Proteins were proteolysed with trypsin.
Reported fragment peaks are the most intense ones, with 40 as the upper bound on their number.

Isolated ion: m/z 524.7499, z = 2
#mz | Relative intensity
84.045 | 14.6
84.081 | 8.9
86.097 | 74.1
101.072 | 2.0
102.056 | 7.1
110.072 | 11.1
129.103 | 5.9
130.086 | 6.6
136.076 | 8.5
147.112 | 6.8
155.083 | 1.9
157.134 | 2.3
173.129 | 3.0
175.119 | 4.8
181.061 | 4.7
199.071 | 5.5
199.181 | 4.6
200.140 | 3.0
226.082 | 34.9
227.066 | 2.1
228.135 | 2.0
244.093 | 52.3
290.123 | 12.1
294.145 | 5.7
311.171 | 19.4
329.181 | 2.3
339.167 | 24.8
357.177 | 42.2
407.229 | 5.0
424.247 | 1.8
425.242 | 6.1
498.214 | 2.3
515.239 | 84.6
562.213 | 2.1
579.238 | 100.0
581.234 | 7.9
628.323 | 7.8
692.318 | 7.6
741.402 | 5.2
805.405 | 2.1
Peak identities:
* 84.045 = E-H2O immonium
* 86.097 = L/I immonium
* 102.056 = a1
* 175.119 = y1
* 200.140 = int(NL-CO)
* 226.082 = b2-H2O
* 227.066 = b2-NH3
* 228.135 = int(NL)
* 244.093 = b2
* 290.123 = y4^2+
* 329.181 = a3
* 339.167 = b3-H2O
* 357.177 = b3
* 515.239 = y4-CH4SO
* 562.213 = y4-NH3
* 579.238 = y4
* 628.323 = y5-CH4SO
* 692.318 = y5
* 741.402 = y6-CH4SO
* 805.405 = y6
Best candidate: ENLIPC[Carbamidomethyl]M[Oxidation]R
Conf.: very high
PTMs: carbamidomethylation on C6 and oxidation on M7
Chemical formula: C42H73N13O14S2
Precursor error: +1.1 ppm
Bonds covered: 4 of 7
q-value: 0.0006
Neutral mass: 1047.485 Da
Residues whose order the peaks leave open: E1-N2, P5-M7